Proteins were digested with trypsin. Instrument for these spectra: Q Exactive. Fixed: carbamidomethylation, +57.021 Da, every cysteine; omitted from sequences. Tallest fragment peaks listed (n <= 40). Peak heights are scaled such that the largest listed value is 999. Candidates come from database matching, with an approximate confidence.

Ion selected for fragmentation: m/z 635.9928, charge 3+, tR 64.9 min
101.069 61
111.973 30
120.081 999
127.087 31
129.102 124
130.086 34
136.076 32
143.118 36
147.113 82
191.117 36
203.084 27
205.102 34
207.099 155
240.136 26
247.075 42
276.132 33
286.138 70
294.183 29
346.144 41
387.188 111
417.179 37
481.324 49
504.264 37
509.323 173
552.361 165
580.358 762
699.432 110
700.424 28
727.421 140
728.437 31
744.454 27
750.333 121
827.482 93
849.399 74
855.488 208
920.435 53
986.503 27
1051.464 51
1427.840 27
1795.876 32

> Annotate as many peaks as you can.
imm F 120.081; b6 580.358; b8 855.488; b5 509.323; a6 552.361; b7 727.421; y1-H2O 129.102; y6 750.333; y3-H2O 387.188; a7 699.432; a8 827.482; y1 147.113; y7 849.399; int(AVD) 286.138; imm Q 101.069; y8 920.435; y9 1051.464; a5 481.324; int(DM) 247.075; int(VDM) 346.144; int(MAVD) 417.179; y4 504.264; y1-NH3 130.086; int(FQ) 276.132; b2-NH3^2 127.087; int(MA) 203.084; int(PAA) 240.136

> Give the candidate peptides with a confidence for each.
RLPAAAFQMAVDMVEEK - 0.99

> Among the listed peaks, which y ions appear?
y1, y4, y6, y7, y8 and y9.

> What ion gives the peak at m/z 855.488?
At m/z 855.488: b8, corresponding to the first 8 residues (RLPAAAFQ), charge 1+.